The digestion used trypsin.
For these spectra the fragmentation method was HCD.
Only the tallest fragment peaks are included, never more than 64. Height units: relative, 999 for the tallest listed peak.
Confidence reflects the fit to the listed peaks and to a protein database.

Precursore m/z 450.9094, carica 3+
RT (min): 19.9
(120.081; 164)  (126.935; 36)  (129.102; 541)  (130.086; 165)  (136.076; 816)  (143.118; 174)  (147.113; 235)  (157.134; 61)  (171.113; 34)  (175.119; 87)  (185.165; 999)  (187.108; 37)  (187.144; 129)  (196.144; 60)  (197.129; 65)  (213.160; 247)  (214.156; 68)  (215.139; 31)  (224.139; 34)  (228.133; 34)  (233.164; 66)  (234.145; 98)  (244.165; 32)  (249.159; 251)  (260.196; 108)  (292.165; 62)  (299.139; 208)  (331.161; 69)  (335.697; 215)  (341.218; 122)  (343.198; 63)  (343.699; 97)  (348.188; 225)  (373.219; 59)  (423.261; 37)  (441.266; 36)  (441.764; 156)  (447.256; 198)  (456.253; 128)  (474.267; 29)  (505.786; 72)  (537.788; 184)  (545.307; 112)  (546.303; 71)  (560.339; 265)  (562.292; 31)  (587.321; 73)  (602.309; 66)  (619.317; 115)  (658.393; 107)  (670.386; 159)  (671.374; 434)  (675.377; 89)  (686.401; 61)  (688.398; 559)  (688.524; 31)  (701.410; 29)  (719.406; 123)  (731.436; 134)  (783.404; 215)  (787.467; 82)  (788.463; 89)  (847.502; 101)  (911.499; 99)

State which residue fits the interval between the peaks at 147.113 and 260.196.
The spacing of 113.083 matches leucine or isoleucine (L/I), whose residue mass is 113.084.

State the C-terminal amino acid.
Lysine, K.

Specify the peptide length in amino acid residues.
Its length is 10 residues.

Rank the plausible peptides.
#1 IYYKNM(ox)VYLK	0.99

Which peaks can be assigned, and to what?
147.113 [y1]; 260.196 [y2]; 423.261 [y3]; 783.404 [y6]; 911.499 [y7]; 456.253 [y7²⁺]; 537.788 [y8²⁺]; 619.317 [y9²⁺]; 129.102 [y1-H2O]; 130.086 [y1-NH3]; 719.406 [y6-CH4SO]; 847.502 [y7-CH4SO]; 505.786 [y8-CH4SO²⁺]; 587.321 [y9-CH4SO²⁺]; 249.159 [a2]; 136.076 [immonium Y]

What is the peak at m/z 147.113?
The signal at m/z 147.113 corresponds to y1, namely the last residue (K), charge 1+.

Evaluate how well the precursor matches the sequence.
The error is +0.8 ppm, given a calculated m/z of 450.9091.

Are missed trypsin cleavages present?
Missed sites: 1, after K4.

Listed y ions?
y1, y2, y3, y6, y7, y8 and y9.